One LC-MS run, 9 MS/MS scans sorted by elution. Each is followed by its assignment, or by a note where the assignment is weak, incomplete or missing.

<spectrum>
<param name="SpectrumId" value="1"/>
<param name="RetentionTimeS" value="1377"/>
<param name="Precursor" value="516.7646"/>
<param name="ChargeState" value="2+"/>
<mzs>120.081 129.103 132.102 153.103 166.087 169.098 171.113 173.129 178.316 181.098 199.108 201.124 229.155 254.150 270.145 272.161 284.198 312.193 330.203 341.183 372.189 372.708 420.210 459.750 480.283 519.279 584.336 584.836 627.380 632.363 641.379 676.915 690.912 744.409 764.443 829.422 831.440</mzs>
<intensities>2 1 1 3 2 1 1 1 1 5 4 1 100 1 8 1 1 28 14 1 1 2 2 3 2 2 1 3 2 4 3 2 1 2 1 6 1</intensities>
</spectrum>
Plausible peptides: not identified

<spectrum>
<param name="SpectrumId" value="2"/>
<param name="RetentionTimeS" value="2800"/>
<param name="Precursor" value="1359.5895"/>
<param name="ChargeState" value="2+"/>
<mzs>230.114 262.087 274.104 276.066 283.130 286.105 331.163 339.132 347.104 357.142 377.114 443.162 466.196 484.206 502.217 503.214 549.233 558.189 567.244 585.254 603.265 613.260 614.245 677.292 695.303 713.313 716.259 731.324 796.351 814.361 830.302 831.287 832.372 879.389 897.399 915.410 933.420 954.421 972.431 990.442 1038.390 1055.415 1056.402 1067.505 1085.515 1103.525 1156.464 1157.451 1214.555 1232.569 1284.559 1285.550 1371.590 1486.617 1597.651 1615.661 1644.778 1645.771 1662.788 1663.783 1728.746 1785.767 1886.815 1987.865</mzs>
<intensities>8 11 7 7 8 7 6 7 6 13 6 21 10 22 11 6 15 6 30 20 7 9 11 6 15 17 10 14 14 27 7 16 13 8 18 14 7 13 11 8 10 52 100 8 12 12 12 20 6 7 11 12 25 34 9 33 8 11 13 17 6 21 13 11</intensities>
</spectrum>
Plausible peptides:
* EVDGTTQTTGIEN[+0.9840]SKTPQNSADC[+57.0215]TY [good]
* EVDGTTQTTGIENSKTPQN[+0.9840]SADC[+57.0215]TY [speculative]
The site of the modification is ambiguous.
Peaks accounted for, taking the likeliest candidate: 230.114 is int(TQ), 262.087 is int(C[+57.0215]T), 274.104 is int(DGT), 276.066 is int(DC[+57.0215]), 283.130 is y2, 331.163 is int(TTQ), 347.104 is int(ADC[+57.0215]), 377.114 is int(DC[+57.0215]T), 443.162 is y3, 484.206 is b5-H2O, 502.217 is b5, 558.189 is y4, 585.254 is b6-H2O, 603.265 is b6, 613.260 is int(PQNSAD), 677.292 is y12-H2O++, 713.313 is b7-H2O, 716.259 is y6, 731.324 is b7, 814.361 is b8-H2O, 830.302 is y7, 832.372 is b8, 915.410 is b9-H2O, 933.420 is b9, 972.431 is b10-H2O, 990.442 is b10, 1038.390 is y9-NH3, 1055.415 is y9, 1085.515 is b11-H2O, 1103.525 is b11, 1156.464 is y10, 1214.555 is b12-H2O, 1232.569 is b12, 1284.559 is y11, 1371.590 is y12, 1486.617 is y13, 1597.651 is y14-H2O, 1615.661 is y14, 1645.771 is b16-H2O, 1663.783 is b16, 1728.746 is y15, 1785.767 is y16, 1886.815 is y17, 1987.865 is y18

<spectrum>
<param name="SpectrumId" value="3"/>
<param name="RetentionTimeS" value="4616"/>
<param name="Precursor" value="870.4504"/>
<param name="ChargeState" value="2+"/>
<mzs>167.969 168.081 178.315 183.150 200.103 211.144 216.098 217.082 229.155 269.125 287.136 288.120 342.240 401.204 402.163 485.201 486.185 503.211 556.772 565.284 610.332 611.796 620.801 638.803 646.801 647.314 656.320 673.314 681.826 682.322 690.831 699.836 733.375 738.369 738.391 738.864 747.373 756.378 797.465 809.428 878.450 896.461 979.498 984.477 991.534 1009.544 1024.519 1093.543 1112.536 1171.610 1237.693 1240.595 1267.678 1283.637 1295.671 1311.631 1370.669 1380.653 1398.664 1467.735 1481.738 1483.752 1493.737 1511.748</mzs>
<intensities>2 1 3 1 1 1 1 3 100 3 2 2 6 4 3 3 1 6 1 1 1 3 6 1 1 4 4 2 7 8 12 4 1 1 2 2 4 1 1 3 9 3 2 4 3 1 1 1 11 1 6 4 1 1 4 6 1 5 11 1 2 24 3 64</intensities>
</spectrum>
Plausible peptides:
* TNAN[+0.9840]TPDRLQQASLPL [fair]
* TN[+0.9840]ANTPDRLQQASLPL [speculative]
The site of the modification is ambiguous.
Organism: Bos taurus
Peaks accounted for, taking the likeliest candidate: 200.103 is int(QA), 211.144 is y2-H2O, 216.098 is b2, 217.082 is int(N[+0.9840]T), 229.155 is y2, 269.125 is b3-H2O, 287.136 is b3, 288.120 is int(AN[+0.9840]T), 342.240 is y3, 402.163 is b4, 485.201 is b5-H2O, 486.185 is b5-NH3, 503.211 is b5, 556.772 is b10++, 610.332 is int(PDRLQ), 611.796 is b11-H2O++, 620.801 is b11++, 647.314 is b12-H2O++, 656.320 is b12++, 690.831 is b13-H2O++, 699.836 is b13++, 738.391 is int(PDRLQQ), 747.373 is b14-H2O++, 756.378 is b14++, 984.477 is b9, 1112.536 is b10, 1237.693 is y11, 1240.595 is b11, 1283.637 is a12, 1311.631 is b12, 1370.669 is a13, 1380.653 is b13-H2O, 1398.664 is b13, 1483.752 is a14, 1493.737 is b14-H2O, 1511.748 is b14

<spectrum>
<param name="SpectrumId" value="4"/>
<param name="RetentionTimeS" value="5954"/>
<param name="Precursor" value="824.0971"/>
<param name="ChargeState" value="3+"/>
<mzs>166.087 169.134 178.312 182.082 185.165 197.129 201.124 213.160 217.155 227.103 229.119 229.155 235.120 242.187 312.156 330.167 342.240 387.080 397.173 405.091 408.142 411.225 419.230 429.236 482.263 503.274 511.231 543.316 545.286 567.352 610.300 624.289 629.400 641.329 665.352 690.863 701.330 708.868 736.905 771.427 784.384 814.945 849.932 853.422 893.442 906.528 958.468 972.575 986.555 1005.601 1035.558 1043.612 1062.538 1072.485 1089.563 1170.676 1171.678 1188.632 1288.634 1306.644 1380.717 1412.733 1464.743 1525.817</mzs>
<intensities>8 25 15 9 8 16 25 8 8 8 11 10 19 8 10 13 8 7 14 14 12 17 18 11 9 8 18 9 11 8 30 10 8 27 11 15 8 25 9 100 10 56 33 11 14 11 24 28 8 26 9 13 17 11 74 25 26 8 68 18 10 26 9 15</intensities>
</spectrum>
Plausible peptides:
* N[+0.9840]ITVVKDPHFEVPVTC[+57.0215]DKTGVL picked at isotope +1 [good]
Organism: Homo sapiens
Peaks accounted for: 201.124 is a2, 213.160 is y2-H2O, 229.119 is b2, 312.156 is b3-H2O, 330.167 is b3, 411.225 is b4-H2O, 429.236 is b4, 503.274 is b9++, 511.231 is int(PHFE), 545.286 is y10++, 610.300 is int(PHFEV), 641.329 is b11++, 690.863 is b12++, 701.330 is int(PVTC[+57.0215]DK), 771.427 is b7, 849.932 is y15++, 893.442 is y8, 1089.563 is y10, 1188.632 is y11, 1380.717 is b12, 1464.743 is y13

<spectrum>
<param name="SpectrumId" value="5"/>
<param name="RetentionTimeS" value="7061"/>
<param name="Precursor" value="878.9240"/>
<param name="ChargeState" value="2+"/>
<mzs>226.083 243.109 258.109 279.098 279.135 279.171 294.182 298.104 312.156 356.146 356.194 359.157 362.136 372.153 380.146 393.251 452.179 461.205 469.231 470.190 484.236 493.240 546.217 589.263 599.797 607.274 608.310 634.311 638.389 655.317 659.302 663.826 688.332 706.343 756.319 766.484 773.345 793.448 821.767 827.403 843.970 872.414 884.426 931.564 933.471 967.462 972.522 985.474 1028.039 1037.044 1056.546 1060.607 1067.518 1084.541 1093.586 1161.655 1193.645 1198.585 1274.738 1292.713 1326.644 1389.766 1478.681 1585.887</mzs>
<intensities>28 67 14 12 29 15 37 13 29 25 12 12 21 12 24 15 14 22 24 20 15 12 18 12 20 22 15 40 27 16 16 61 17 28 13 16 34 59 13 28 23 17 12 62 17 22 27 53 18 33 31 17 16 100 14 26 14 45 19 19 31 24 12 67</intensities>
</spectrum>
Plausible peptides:
* YDTVQVGGISDTNQIF [good]
Peaks accounted for: 279.098 is b2, 279.171 is y2, 362.136 is b3-H2O, 380.146 is b3, 461.205 is b4-H2O, 589.263 is b5-H2O, 607.274 is b5, 688.332 is b6-H2O, 706.343 is b6, 933.471 is b9, 1478.681 is b14

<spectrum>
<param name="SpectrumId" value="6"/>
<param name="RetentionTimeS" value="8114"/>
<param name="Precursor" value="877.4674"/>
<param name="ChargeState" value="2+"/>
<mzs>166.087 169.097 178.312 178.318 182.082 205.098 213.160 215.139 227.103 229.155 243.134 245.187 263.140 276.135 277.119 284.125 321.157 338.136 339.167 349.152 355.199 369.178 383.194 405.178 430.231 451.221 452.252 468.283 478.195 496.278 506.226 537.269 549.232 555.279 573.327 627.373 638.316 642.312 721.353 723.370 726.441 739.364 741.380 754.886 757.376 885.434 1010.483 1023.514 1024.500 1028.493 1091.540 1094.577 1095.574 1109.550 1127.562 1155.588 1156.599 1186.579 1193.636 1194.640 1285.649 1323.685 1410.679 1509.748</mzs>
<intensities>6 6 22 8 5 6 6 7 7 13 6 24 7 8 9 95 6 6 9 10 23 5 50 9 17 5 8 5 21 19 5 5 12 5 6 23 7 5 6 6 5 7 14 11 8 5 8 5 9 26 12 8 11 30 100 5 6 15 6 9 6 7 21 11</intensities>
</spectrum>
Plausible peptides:
* EIGSPATTN[+0.9840]GVVPADVIL [good]
Organism: Homo sapiens
Peaks accounted for: 215.139 is a2, 243.134 is b2, 245.187 is y2, 284.125 is int(PAD), 355.199 is int(IGSP), 369.178 is b4-H2O, 383.194 is int(VPAD), 496.278 is int(PADVI), 537.269 is b6-H2O, 555.279 is b6, 627.373 is y6, 638.316 is b7-H2O, 726.441 is y7, 739.364 is b8-H2O, 757.376 is b8, 1010.483 is b11-H2O, 1028.493 is b11, 1109.550 is b12-H2O, 1127.562 is b12, 1410.679 is b15, 1509.748 is b16

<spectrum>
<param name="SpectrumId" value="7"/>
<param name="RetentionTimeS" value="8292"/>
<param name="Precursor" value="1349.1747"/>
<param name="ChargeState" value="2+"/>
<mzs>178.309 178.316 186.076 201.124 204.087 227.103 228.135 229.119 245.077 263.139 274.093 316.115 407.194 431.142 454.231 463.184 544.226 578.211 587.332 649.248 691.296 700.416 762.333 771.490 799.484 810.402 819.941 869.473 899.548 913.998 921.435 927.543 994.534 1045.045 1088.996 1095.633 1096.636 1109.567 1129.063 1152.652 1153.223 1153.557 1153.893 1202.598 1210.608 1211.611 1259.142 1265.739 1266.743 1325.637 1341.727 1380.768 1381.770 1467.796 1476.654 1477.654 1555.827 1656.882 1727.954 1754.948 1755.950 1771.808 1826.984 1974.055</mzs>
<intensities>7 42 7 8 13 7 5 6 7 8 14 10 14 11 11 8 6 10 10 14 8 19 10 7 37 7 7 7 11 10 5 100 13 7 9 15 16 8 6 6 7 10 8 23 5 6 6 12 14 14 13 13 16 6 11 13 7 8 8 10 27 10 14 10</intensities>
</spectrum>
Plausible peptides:
* FPRSVIVQPAGLN[+0.9840]SSTVAFDEADIY [good]
Organism: Homo sapiens
Peaks accounted for: 316.115 is int(DEA), 431.142 is int(DEAD), 454.231 is int(PAGLN[+0.9840]), 463.184 is int(AFDE), 587.332 is b5, 700.416 is b6, 771.490 is a7, 799.484 is b7, 899.548 is a8, 927.543 is b8, 1095.633 is b10, 1096.636 is b10 isotope, 1152.652 is b11, 1265.739 is b12, 1266.743 is b12 isotope, 1380.768 is b13, 1381.770 is b13 isotope, 1467.796 is b14, 1754.948 is b17

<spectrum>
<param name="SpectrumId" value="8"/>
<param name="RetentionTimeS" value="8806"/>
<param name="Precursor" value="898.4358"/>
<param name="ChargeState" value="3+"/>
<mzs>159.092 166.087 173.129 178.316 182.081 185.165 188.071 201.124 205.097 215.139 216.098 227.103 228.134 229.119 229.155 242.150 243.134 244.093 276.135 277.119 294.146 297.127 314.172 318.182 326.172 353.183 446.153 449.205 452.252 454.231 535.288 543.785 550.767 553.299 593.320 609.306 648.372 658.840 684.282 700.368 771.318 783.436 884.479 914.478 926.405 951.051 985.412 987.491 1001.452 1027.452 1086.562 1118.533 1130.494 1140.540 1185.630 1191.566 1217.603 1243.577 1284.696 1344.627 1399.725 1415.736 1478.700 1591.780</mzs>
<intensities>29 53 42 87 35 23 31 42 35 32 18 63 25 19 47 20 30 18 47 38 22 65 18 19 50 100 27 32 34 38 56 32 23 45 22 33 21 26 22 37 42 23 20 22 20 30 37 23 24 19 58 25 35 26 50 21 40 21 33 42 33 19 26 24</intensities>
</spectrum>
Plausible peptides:
* MISRTPEVTCVVVDVSQDDPEVQF [good]
Peaks accounted for: 166.087 is y1, 276.135 is y2-H2O, 277.119 is y2-NH3, 294.146 is y2, 550.767 is b10-H2O++, 609.306 is b11++, 658.840 is b12++, 914.478 is b8, 1118.533 is b10, 1191.566 is b22-H2O++, 1217.603 is b11, 1415.736 is b13

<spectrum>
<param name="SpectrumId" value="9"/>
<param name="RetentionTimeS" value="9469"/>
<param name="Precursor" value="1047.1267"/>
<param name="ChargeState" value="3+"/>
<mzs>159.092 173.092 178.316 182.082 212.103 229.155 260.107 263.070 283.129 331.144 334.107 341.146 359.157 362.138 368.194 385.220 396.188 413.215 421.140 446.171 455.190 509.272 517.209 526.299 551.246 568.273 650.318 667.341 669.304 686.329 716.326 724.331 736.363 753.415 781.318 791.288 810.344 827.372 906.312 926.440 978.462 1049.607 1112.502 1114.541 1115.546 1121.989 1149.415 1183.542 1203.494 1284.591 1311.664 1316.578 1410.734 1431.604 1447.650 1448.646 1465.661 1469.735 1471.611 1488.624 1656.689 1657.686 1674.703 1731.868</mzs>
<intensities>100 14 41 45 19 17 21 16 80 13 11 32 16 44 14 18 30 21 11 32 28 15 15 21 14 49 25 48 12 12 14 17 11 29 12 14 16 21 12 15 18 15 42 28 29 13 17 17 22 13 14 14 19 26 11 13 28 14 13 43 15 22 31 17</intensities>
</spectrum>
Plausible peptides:
* AGNGIIC[+57.0215]GEDTDLDGWPNEN[+0.9840]LVC[+57.0215]VANATY [tentative]
* AGNGIIC[+57.0215]GEDTDLDGWPN[+0.9840]ENLVC[+57.0215]VANATY [speculative]
* AGNGIIC[+57.0215]GEDTDLDGWPNENLVC[+57.0215]VAN[+0.9840]ATY [speculative]
The site of the modification is ambiguous.
Organism: Homo sapiens
Peaks accounted for, taking the likeliest candidate: 159.092 is immonium W, 182.082 is y1, 283.129 is y2, 331.144 is int(IC[+57.0215]G), 341.146 is int(PNE), 385.220 is a5, 396.188 is b5-NH3, 413.215 is b5, 509.272 is b6-NH3, 526.299 is b6, 669.304 is b7-NH3, 686.329 is b7, 781.318 is y7-NH3, 1203.494 is b12, 1316.578 is b13, 1431.604 is b14, 1447.650 is y13-H2O, 1448.646 is y13-NH3, 1465.661 is y13, 1471.611 is b15-NH3, 1488.624 is b15, 1656.689 is b16-H2O, 1657.686 is b16-NH3, 1674.703 is b16

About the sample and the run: In terms of species, the sample is from Homo sapiens. Conditions of this sample: method: Orbitrap Fusion Lumos, chymotrypsin digest, EThcD. Digestion of the proteins employed chymotrypsin. Fragmentation method: HCD.